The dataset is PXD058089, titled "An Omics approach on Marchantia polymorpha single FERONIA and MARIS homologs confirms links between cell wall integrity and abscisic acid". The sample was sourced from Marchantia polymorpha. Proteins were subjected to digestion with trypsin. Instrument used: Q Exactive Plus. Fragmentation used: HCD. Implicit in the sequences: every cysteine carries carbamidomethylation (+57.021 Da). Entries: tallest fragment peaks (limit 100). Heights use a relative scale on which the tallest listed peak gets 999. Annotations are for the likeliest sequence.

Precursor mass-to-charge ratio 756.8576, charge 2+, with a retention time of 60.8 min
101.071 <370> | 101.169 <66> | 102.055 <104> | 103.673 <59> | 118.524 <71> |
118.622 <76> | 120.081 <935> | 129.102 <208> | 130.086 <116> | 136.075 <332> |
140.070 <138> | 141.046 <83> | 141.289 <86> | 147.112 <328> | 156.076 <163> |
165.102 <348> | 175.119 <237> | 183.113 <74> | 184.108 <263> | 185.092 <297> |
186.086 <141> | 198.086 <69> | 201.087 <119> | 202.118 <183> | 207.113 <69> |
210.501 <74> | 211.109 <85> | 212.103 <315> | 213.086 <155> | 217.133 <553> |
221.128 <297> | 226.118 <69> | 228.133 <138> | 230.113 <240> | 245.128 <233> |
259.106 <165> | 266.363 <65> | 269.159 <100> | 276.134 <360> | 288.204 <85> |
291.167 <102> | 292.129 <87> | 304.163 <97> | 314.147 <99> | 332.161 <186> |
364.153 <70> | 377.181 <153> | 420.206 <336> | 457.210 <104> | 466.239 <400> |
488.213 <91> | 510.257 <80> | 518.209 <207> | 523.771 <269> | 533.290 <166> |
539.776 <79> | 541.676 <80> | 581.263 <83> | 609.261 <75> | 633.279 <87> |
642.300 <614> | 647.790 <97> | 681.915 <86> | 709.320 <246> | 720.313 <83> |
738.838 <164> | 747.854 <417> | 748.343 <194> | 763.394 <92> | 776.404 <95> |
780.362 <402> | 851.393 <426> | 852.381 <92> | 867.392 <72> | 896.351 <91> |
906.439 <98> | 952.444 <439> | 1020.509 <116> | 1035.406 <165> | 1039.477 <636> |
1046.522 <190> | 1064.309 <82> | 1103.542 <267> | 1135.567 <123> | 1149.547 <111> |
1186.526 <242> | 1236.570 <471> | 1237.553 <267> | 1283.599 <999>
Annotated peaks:
- 101.07: a1
- 120.08: Imm-F
- 136.08: Imm-Y
- 175.12: y1
- 202.12: a2
- 212.10: b2-H2O
- 213.09: b2-NH3
- 217.13: internal-PF-CO
- 230.11: b2
- 245.13: internal-PF
- 292.13: internal-AGY
- 314.15: internal-PFS-H2O
- 332.16: internal-PFS
- 457.21: b4-NH3
- 466.24: y4
- 581.26: y5
- 642.30: y12^2
- 709.32: y6
- 747.85: parent-H2O^2
- 748.34: parent-NH3^2
- 780.36: y7
- 851.39: y8
- 952.44: y9
- 1039.48: y10
- 1186.53: y11
- 1283.60: y12
Likeliest peptide: QTPFSTAAQDAGYR, 99%
Mass error: +0.1 ppm; Bond coverage: 10 of 13; Protein: Protein phosphatase (AXG93_1154s1080, A0A176WS36); Organism: Marchantia polymorpha; Precursor neutral mass: 1511.701 Da